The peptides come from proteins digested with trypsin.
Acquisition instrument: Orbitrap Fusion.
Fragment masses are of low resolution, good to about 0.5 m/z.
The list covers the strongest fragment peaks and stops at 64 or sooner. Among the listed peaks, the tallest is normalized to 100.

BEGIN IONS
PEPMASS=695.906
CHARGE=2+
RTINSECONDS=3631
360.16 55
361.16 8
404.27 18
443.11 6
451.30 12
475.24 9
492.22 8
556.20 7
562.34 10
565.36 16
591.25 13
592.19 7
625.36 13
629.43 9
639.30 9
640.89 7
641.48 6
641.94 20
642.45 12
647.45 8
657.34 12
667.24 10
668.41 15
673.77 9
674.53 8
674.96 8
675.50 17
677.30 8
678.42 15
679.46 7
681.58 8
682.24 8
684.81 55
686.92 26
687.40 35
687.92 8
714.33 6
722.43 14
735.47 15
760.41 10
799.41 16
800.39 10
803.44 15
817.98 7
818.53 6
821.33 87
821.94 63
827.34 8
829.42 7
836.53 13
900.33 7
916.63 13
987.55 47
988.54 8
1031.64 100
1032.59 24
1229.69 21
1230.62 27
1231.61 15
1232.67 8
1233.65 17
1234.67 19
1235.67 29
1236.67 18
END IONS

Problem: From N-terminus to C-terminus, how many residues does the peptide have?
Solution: It contains 11 residues.

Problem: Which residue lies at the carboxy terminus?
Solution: Arginine [R].

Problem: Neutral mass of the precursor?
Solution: Multiplying (m/z − 1.00728) by 2 gives a neutral mass of 1389.797 Da.

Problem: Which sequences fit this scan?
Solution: [TMTpro]-VSAIQIDGAGR - 0.99

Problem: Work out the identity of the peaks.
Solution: 360.16 = y4; 361.16 = y4 isotope; 404.27 = b1; 475.24 = y5; 562.34 = b3; 647.45 = a4; 657.34 = b4-H2O; 675.50 = b4; 686.92 = parent-H2O(2+); 803.44 = b5; 829.42 = y8; 916.63 = b6; 987.55 = y10; 988.54 = y10 isotope; 1031.64 = b7; 1032.59 = b7 isotope

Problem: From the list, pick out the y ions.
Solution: y4, y5, y8 and y10.